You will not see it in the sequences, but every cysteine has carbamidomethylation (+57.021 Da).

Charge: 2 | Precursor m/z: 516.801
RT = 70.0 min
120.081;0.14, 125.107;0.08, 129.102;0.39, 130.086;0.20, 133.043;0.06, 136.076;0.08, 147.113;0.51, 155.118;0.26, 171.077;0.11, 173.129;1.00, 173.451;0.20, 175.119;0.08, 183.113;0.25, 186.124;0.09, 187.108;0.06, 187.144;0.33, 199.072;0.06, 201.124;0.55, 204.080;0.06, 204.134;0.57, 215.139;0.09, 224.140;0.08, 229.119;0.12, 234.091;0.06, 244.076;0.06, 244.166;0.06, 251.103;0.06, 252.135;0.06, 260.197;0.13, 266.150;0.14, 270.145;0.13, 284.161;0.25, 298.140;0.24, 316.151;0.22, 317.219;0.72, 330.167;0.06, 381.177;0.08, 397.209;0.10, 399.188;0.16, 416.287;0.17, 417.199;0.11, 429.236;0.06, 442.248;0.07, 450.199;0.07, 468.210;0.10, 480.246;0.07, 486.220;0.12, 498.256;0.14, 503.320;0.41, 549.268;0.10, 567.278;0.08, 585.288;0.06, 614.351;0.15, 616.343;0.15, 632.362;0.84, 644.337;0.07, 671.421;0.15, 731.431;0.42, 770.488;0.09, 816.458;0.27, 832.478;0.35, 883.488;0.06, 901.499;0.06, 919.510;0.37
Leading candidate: LSTVESVLGK
Match probability: 0.99
PTMs: none
Elemental formula: C45H81N11O16
Matched intensity: 66%
Backbone bonds with an ion: 9 of 9
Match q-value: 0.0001
Taxon: Fusobacterium nucleatum
Measured neutral mass: 1031.587 Da
Matched peaks: y1+ +K = 147.113, y2+ +G = 204.134, y3+ +L = 317.219, y4+ +V = 416.287, y5+ +S = 503.320, y6+ +E = 632.362, y7+ +V = 731.431, y8+ +T = 832.478, y9+ +S = 919.510, b2+ +LS = 201.124, y1-H2O+ = 129.102, y1-NH3+ = 130.086, y2-H2O+ = 186.124, y2-NH3+ = 187.108, y6-H2O+ = 614.351, y9-H2O+ = 901.499, b2-H2O+ = 183.113, b3-H2O+ = 284.161, a2+ = 173.129, internal VE = 229.119, internal VES-H2O = 298.140, internal VES = 316.151, internal TVE = 330.167, internal STVE = 417.199, internal ESVL = 429.236

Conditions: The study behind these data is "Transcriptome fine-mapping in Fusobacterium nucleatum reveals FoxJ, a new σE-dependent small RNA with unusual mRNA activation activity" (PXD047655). Sample species: Fusobacterium nucleatum subsp. nucleatum ATCC 23726. Sample conditions: strain: ATCC 23726; material: cells; genome: NZ_CP028109.1. Proteolytic enzyme: trypsin. Fragmentation by HCD; spectra measured on Orbitrap Fusion.